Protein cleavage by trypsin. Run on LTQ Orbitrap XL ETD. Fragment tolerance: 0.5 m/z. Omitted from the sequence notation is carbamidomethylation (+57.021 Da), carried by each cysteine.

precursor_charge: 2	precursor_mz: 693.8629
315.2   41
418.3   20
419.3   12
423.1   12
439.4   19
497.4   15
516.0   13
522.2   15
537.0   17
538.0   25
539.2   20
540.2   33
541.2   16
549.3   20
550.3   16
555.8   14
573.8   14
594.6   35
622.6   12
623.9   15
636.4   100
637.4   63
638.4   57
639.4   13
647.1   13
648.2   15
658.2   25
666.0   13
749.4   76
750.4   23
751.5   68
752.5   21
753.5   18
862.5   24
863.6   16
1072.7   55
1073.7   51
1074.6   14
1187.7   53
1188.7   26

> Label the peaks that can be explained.
y3: 418.3
y4: 549.3
y5: 636.4
y6: 749.4
y7: 862.5
y9: 1072.7
y9²⁺: 537.0
y10: 1187.7
y10²⁺: 594.6
b3: 315.2
b7: 751.5
a5: 497.4
y6 iso1: 750.4
b7 iso1: 752.5
y7 iso1: 863.6
y10 iso1: 1188.7

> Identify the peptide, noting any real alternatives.
1) AQDPLLLSMGWR [secure]

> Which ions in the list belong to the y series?
y3, y4, y5, y6, y7, y9 and y10.